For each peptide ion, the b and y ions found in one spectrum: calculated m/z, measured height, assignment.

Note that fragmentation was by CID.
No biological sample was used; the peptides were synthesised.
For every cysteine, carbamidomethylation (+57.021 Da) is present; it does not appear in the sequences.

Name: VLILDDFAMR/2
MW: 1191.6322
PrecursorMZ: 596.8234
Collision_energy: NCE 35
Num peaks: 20
175.119 1 y1
213.160 31 b2
306.159 8 y2
326.244 32 b3
377.197 8 y3
377.663 2 y6(2+)
439.328 20 b4
490.747 53 y8(2+)
524.265 11 y4
547.289 10 y9(2+)
554.355 11 b5
639.292 17 y5
669.382 4 b6
754.319 82 y6
816.450 5 b7
867.403 100 y7
887.487 6 b8
980.487 99 y8
1018.528 5 b9
1093.571 3 y9

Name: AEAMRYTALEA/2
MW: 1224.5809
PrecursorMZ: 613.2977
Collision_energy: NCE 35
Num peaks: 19
201.087 10 b2
219.098 9 y2
272.124 2 b3
332.182 4 y3
403.165 4 b4
447.711 2 b8(2+)
477.739 1 y8(2+)
504.266 27 y5
513.258 3 y9(2+)
559.266 16 b5
568.774 100 b10(2+)
577.779 5 y10(2+)
667.330 2 y6
722.329 6 b6
823.377 13 b7
894.414 15 b8
954.471 2 y8
1007.498 36 b9
1025.508 3 y9

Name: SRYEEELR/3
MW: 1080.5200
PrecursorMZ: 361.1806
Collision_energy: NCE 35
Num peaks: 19
175.119 34 y1
204.106 2 b3(2+)
209.126 6 y3(2+)
244.140 37 b2
268.627 54 b4(2+)
273.648 12 y4(2+)
288.203 72 y2
333.148 79 b5(2+)
338.169 3 y5(2+)
397.669 49 b6(2+)
407.204 17 b3
417.246 100 y3
419.701 19 y6(2+)
454.211 7 b7(2+)
497.751 3 y7(2+)
536.246 33 b4
546.288 40 y4
665.289 11 b5
794.332 2 b6

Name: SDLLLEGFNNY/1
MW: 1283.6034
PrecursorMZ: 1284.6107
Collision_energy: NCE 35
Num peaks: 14
410.167 2 y3
429.234 9 b4
542.318 11 b5
557.235 6 y4
614.257 23 y5
671.361 48 b6
728.383 19 b7
743.299 45 y6
856.384 64 y7
875.451 93 b8
969.468 21 y8
989.494 46 b9
1082.552 16 y9
1103.537 100 b10

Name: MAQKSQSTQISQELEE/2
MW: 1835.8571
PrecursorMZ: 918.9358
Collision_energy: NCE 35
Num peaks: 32
277.103 2 y2
331.143 3 b3
390.187 6 y3
459.238 8 b4
519.230 7 y4
546.270 5 b5
552.279 2 b10(2+)
647.288 10 y5
659.825 6 b12(2+)
674.329 34 b6
724.346 18 b13(2+)
734.320 48 y6
753.868 7 y13(2+)
761.361 16 b7
780.888 24 b14(2+)
817.897 27 y14(2+)
845.409 100 b15(2+)
847.404 22 y7
853.416 7 y15(2+)
862.409 26 b8
975.463 18 y8
990.467 22 b9
1076.511 16 y9
1103.551 84 b10
1163.543 18 y10
1190.583 16 b11
1291.601 5 y11
1318.642 17 b12
1378.633 9 y12
1447.685 14 b13
1506.728 4 y13
1560.769 9 b14

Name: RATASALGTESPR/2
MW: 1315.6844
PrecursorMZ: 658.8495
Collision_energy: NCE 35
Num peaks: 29
228.146 7 b2
272.172 13 y2
323.661 7 y6(2+)
329.193 9 b3
359.204 89 y3
380.203 4 y7(2+)
400.230 7 b4
415.230 2 b9(2+)
459.238 5 y9(2+)
487.262 13 b5
488.246 62 y4
523.267 4 b11(2+)
545.280 13 y11(2+)
558.299 65 b6
571.794 13 b12(2+)
580.799 18 y12(2+)
589.294 13 y5
646.315 13 y6
671.383 20 b7
759.400 5 y7
829.453 15 b9
830.437 24 y8
917.469 9 y9
958.495 100 b10
988.506 20 y10
1045.527 56 b11
1089.553 20 y11
1142.580 7 b12
1160.591 31 y12

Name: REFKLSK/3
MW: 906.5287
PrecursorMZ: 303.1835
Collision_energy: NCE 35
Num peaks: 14
147.113 8 y1
174.118 6 y3(2+)
217.113 3 b3(2+)
234.145 17 y2
238.166 5 y4(2+)
281.161 8 b4(2+)
286.151 98 b2
311.700 100 y5(2+)
337.703 15 b5(2+)
347.229 60 y3
381.219 15 b6(2+)
433.219 29 b3
475.324 6 y4
561.314 6 b4

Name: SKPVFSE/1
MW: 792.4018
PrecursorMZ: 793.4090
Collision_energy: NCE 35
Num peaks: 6
235.092 1 y2
382.161 11 y3
412.255 3 b4
559.324 11 b5
578.282 100 y5
646.356 12 b6

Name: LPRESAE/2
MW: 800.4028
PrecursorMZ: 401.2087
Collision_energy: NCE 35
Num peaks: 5
148.060 2 y1
306.130 100 y3
344.667 2 y6(2+)
654.357 4 b6
688.326 2 y6